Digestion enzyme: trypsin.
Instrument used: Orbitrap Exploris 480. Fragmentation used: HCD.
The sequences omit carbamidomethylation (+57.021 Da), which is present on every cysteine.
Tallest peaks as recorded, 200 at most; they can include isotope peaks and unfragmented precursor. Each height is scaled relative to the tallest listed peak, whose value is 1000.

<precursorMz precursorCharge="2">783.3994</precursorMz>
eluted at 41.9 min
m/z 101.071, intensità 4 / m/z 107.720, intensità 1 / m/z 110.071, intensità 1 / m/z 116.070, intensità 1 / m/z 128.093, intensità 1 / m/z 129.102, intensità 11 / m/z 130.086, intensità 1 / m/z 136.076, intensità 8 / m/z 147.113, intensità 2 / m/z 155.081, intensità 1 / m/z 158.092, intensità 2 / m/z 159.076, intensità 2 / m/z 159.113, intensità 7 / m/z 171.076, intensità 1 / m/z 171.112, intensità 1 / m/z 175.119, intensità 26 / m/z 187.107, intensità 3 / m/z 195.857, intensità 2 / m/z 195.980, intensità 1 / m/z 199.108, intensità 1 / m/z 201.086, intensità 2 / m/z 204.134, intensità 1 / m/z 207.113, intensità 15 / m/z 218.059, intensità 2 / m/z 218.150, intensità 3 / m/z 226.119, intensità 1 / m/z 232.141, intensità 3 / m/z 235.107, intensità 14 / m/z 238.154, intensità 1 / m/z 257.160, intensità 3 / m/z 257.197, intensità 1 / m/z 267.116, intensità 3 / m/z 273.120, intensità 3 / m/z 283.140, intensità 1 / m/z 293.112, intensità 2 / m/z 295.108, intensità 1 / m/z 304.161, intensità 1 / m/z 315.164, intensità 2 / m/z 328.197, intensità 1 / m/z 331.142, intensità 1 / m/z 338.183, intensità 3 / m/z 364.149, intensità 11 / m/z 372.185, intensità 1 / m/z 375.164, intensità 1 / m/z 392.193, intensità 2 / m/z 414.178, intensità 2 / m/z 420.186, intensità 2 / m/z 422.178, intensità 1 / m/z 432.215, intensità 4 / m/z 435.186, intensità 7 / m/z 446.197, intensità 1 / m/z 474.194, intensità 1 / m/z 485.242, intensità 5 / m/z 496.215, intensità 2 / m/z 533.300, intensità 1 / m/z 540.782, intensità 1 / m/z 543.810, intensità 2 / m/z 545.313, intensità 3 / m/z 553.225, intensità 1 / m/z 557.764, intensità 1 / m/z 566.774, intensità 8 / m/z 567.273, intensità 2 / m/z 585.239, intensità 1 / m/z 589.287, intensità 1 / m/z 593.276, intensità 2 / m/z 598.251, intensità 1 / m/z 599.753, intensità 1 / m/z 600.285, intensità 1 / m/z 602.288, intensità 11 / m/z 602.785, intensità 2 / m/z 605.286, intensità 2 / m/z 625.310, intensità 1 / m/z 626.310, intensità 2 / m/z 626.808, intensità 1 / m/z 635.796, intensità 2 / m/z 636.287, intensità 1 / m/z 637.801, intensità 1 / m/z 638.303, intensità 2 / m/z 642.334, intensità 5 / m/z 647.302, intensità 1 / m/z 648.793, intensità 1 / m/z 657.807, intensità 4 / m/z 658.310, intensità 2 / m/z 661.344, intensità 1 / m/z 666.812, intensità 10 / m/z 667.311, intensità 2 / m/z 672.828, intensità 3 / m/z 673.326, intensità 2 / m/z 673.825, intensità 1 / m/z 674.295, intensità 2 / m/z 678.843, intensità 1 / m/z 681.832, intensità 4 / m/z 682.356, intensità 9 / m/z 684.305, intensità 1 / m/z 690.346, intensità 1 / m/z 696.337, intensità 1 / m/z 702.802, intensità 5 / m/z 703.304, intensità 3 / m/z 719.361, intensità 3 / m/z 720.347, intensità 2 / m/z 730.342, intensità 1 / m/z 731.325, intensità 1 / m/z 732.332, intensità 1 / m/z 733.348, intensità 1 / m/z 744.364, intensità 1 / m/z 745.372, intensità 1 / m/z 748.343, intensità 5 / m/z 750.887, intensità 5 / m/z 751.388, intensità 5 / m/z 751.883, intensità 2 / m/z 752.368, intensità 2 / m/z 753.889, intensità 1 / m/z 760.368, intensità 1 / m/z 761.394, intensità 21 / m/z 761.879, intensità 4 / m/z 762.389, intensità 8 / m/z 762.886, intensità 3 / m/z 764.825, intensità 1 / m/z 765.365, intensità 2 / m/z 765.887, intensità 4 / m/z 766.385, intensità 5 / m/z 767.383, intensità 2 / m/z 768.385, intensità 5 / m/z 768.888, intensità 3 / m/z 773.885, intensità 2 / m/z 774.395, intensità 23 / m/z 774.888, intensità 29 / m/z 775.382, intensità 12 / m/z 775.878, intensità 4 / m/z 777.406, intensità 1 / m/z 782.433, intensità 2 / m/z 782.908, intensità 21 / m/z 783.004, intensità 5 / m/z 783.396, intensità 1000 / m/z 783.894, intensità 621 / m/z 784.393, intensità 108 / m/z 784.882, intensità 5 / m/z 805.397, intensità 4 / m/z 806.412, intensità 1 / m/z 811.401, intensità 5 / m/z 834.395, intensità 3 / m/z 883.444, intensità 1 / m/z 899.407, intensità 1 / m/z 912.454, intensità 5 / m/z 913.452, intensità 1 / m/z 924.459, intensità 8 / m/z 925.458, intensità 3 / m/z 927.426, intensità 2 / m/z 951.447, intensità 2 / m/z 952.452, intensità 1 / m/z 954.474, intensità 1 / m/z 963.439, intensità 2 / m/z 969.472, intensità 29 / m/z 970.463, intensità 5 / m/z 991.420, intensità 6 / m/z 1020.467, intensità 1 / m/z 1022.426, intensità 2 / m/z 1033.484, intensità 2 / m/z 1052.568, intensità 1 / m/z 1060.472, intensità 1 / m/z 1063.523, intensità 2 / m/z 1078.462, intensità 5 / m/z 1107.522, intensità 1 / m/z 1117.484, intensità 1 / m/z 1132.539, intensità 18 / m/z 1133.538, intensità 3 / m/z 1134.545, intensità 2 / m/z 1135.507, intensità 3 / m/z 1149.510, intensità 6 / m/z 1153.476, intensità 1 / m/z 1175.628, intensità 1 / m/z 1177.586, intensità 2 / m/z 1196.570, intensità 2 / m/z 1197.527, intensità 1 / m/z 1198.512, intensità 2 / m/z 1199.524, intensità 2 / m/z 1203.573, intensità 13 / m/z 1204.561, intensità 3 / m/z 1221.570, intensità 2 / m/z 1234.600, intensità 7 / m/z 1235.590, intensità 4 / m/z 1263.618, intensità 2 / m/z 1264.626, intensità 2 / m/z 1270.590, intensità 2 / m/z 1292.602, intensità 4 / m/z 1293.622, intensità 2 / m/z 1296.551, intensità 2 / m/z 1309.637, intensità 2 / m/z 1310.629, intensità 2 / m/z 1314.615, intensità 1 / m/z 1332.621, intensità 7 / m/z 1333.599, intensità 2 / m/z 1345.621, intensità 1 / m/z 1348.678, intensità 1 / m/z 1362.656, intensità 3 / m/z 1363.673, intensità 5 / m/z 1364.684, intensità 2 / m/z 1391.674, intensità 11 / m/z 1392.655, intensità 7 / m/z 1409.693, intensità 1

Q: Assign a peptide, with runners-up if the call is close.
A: SVQGNRYPMTSAVR
Chance of being right: 0.99

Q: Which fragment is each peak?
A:
mz,ion
101.071,imm(Q)
136.076,imm(Y)
158.092,y1-NH3
159.113,a2
175.119,y1
187.107,b2
257.160,y2-NH3
315.164,b3
328.197,y3-NH3
372.185,b4
533.300,y5
540.782,y9(2+)
589.287,y10-NH3(2+)
602.288,b11-H2O(2+)
602.785,b11-H2O(2+) 13C
625.310,b6-NH3
626.310,y11(2+)
626.808,y11(2+) 13C
637.801,b12-H2O(2+)
638.303,b12-H2O(2+) 13C
642.334,b6
681.832,y12-NH3(2+)
690.346,y12(2+)
696.337,b13(2+)
744.364,y7-NH3
761.394,y7
774.395,prec-H2O(2+)
774.888,prec-NH3(2+)
783.396,prec(2+)
783.894,prec(2+) 13C
784.393,prec(2+) 13C2
805.397,b7
924.459,y8
925.458,y8 13C
1033.484,b9
1063.523,y9-NH3
1177.586,y10-NH3
1203.573,b11-H2O
1221.570,b11
1234.600,y11-NH3
1292.602,b12
1362.656,y12-NH3
1363.673,a13
1364.684,a13 13C
1391.674,b13
Probable second peptide in the scan: AYEAYGTEHIQER, 2+, precursor 783.86. Ions: b2 235.107, y2 304.161, b3 364.149, b4 435.186, b5 598.251, y6 811.401, y7 912.454, y8 969.472, b9 1022.426, y9 1132.539, b10 1135.507, y11 1332.621